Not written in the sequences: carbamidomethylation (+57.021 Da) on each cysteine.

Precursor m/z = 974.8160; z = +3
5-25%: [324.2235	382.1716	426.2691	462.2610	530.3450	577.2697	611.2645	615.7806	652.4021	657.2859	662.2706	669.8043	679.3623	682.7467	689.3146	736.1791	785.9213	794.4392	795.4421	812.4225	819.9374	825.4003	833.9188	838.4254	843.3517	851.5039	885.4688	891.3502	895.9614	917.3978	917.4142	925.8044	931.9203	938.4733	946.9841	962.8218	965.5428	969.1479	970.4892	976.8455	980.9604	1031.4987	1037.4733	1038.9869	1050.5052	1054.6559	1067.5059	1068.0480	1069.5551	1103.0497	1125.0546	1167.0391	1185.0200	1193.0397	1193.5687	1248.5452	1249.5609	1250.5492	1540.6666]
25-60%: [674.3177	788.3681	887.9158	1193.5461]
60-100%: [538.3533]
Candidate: ITPLLPSQNPSPLQTSMSLENPTWDR 90%
Intensity explained: 38%; Bonds covered: 7 of 25
Identified fragments:
int(PLL)	324.22
b5	538.35
y4	577.27
y10-H2O²⁺	615.78
y5-NH3	657.29
y5	674.32
y6	788.37
y15²⁺	887.92
y7	917.41
precursor-NH3³⁺	969.15
y21²⁺	1193.04
y10	1248.55

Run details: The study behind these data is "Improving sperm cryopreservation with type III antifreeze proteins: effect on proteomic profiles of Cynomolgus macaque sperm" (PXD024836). Sample conditions: organism: Macaca fascicularis; material: sperm. Proteolysis: trypsin. MS instrument: timsTOF Pro.